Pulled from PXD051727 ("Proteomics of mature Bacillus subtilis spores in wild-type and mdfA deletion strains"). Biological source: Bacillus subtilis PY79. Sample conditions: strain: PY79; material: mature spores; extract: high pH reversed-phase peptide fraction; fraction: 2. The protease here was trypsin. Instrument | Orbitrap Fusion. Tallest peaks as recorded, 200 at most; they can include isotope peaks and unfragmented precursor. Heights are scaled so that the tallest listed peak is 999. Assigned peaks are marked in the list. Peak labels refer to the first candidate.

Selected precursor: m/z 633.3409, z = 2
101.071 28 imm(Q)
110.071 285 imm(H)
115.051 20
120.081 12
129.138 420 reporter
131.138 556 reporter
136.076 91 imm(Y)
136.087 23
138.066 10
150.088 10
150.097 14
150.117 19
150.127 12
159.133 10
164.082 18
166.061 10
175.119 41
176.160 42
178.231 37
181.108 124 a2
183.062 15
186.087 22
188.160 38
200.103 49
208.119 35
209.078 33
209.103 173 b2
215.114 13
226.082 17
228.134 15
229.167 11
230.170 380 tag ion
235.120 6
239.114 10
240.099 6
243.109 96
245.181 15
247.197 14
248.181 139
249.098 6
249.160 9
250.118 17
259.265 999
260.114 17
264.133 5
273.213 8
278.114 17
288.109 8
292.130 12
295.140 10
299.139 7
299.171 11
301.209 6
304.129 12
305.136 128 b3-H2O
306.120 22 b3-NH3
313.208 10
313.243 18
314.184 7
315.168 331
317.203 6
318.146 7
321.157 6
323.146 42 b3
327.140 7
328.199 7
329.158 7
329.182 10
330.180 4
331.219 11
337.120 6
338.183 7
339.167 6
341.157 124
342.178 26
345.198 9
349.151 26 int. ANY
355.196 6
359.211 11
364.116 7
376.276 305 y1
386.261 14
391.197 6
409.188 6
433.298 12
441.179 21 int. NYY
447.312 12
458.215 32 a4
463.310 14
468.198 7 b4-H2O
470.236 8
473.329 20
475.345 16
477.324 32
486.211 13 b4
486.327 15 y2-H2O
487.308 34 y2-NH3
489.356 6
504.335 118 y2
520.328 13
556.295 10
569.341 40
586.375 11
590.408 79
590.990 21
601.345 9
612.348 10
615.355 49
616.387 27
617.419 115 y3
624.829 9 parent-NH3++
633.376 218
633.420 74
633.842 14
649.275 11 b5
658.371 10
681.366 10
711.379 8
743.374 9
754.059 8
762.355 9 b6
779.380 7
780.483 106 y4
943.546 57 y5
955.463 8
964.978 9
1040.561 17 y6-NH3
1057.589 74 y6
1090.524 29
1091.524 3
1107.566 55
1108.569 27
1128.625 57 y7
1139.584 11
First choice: HANYYLQK(+229.16)
Conf.: 0.90
Formula: C56[13C]4H89N14[15N]O15; Theoretical neutral mass: 1264.6767 Da; Precursor mass error: -7.5 ppm; Bonds covered: 7 of 7; Source protein: Cysteine--tRNA ligase (cysS, Q06752); Location: 377-384; Organism: Bacillus subtilis; Observed mass: 1264.667 Da